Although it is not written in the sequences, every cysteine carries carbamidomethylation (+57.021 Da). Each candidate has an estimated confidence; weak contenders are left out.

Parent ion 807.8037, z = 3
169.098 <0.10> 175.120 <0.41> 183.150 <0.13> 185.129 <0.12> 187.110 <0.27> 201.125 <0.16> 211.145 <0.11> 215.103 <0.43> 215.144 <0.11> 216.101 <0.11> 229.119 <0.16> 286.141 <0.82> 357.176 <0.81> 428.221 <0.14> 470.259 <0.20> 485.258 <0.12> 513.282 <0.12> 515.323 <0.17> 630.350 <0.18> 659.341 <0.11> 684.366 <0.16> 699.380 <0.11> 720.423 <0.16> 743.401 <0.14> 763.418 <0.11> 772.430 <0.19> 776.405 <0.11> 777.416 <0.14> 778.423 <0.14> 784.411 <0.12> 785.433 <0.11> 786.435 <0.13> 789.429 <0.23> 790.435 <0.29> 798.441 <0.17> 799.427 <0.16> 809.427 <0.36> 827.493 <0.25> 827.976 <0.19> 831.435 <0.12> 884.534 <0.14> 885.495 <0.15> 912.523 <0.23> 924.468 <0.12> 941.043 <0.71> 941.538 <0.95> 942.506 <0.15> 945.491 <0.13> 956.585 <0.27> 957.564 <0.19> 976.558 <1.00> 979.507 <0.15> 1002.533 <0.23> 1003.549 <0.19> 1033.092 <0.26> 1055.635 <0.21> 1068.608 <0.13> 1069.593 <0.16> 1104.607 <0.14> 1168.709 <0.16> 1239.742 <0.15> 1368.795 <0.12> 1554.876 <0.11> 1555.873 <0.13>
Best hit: DVAAIAGGLVDAEALVALK(+14.02)DLLNR
Posterior probability: 0.85
PTMs: methylation on K19; Chemical formula: C107H185N29O34; Monoisotopic mass: 2420.3639 Da; Mass error: +10.5 ppm; Source protein: NADH-ubiquinone oxidoreductase 75 kDa subunit, mitochondrial (NDUFS1, P28331); Protein positions: 337-360; Residues the ladder does not order: D1-V2, G8-L9, E13-V16, A17-K19, L21-N23
Peak assignments:
  175.120 y1
  185.129 internal AI
  187.110 a2
  215.103 b2
  229.119 internal DL
  286.141 b3
  357.176 b4
  470.259 b5
  515.323 y4
  630.350 y5
  720.423 y13++
  827.493 y15++
  912.523 y17++
  941.043 y18++
  941.538 y18++ 13C
  956.585 y8
  976.558 y19++
  1033.092 y20++
  1068.608 y21++
  1368.795 y12
  1554.876 y14
  1555.873 y14 13C

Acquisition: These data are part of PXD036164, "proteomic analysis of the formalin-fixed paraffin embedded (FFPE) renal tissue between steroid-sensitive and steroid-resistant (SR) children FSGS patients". The sample comes from Homo sapiens. The sample: material: kidney biopsy, formalin-fixed paraffin-embedded; clinical group: focal segmental glomerulosclerosis (children). Proteolysis: trypsin. Fragmentation was carried out by HCD, with Q Exactive HF as the instrument.